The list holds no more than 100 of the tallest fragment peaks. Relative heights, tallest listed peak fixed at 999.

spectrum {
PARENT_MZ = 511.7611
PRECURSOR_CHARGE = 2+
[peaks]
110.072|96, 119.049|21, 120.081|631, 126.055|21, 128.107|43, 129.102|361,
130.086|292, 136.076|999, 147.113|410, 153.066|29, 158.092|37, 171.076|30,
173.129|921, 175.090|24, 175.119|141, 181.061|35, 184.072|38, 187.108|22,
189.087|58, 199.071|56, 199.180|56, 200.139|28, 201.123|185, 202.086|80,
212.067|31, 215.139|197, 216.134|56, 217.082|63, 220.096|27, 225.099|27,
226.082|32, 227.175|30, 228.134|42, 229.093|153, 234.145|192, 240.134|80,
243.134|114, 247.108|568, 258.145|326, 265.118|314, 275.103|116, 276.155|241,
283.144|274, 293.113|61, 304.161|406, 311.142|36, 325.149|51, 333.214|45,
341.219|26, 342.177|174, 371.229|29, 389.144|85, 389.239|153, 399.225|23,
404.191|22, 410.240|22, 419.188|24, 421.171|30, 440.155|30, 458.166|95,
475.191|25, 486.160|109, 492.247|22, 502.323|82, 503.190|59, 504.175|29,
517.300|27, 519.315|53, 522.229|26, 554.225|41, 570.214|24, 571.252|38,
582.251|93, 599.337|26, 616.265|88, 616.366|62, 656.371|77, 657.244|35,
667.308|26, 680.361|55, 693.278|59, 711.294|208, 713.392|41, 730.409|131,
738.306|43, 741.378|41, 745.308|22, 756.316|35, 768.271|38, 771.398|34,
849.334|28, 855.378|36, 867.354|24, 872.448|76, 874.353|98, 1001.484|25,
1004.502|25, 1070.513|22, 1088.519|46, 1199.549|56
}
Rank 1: EYNNLIEK
Match confidence: confident, 99%
PTMs: none; Explained intensity: 37%; Bond coverage: 6 of 7; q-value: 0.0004
Identified fragments: immonium Y at 136.076 | y1 at 147.113 | y1-H2O at 129.102 | y2-H2O at 258.145 | a2 at 265.118 | y1-NH3 at 130.086 | y2 at 276.155 | internal-NNL at 342.177 | y3 at 389.239 | y6 at 730.409 | b2-H2O at 275.103 | b3-H2O at 389.144 | y4 at 502.323 | y5 at 616.366 | b2 at 293.113 | b4-H2O at 503.190 | y3-H2O at 371.229 | b4-NH3 at 504.175 | y5-NH3 at 599.337 | internal-NLI at 341.219

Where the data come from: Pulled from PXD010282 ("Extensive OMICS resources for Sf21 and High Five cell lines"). The study covers Spodoptera frugiperda and Trichoplusia ni. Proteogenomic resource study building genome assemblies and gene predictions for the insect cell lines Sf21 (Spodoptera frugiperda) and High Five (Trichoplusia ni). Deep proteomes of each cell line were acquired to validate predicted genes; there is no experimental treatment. Conditions of this sample: strain: Sf21; material: cells; extract: tryptic peptides, high pH reversed-phase prefractionated; method: MaxQuant Andromeda peak list, HCD FTMS. The enzyme used for digestion was trypsin. The software merged each recognised isotope cluster into one peak at charge 1.